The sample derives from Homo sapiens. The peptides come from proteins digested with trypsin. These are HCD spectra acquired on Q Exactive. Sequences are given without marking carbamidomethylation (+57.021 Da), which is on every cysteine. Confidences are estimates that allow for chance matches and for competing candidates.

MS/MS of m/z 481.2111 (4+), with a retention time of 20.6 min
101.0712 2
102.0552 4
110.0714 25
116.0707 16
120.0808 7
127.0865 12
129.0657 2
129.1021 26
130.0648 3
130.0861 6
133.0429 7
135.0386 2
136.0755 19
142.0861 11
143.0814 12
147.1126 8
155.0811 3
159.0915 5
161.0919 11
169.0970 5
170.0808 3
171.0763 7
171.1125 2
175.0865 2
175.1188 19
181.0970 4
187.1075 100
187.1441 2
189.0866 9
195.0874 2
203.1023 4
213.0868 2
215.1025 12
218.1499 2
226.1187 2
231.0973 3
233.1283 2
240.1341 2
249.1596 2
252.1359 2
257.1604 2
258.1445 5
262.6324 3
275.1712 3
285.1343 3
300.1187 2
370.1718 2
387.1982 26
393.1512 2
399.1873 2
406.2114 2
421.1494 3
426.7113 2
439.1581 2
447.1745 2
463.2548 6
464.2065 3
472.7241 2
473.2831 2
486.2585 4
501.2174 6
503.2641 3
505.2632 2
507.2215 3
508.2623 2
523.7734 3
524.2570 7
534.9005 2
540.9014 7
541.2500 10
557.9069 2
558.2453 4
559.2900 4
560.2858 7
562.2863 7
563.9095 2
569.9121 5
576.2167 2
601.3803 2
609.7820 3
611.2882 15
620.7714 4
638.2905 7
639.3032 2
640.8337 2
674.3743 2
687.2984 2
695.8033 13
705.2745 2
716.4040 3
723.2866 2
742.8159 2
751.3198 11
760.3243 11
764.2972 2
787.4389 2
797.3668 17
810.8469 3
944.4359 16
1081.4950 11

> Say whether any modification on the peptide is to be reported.
Yes. What should be reported: deamidation on N6.

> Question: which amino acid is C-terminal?
Arginine [R].

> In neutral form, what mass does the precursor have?
1920.815 Da, which is the difference m/z − 1.00728 multiplied by 4.

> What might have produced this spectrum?
  DVSTEN[Deamidated]GHHFWSHPDR - 0.99

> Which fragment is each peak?
  102.0552 immonium E
  110.0714 immonium H
  120.0808 immonium F
  159.0915 immonium W
  161.0919 internal ST-CO
  171.0763 internal ST-H2O
  175.1188 y1
  187.1075 a2
  189.0866 internal ST
  195.0874 internal GH
  203.1023 internal TE-CO
  213.0868 internal PD
  215.1025 b2
  231.0973 internal TE
  262.6324 y4++
  285.1343 internal HF
  370.1718 y3-NH3
  387.1982 y3
  399.1873 y6++
  439.1581 internal EN[Deamidated]GH
  447.1745 internal N[Deamidated]GHH
  464.2065 y11+++
  472.7241 y7++
  507.2215 y12+++
  524.2570 y4
  540.9014 y13+++
  541.2500 y8++
  558.2453 internal HFWS
  569.9121 y14+++
  609.7820 y9++
  611.2882 y5
  638.2905 y10++
  695.8033 y11++
  751.3198 y12-H2O++
  760.3243 y12++
  797.3668 y6
  810.8469 y13++
  944.4359 y7
  1081.4950 y8

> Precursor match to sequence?
We calculate m/z 481.2108, so the error is +0.7 ppm.

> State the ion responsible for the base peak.
m/z 187.1075 is due to a2, that is, the first 2 residues (DV), charge 1+, minus CO.

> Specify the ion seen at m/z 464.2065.
The signal at m/z 464.2065 is annotated y11+++: the last 11 residues (NGHHFWSHPDR), charge 3+.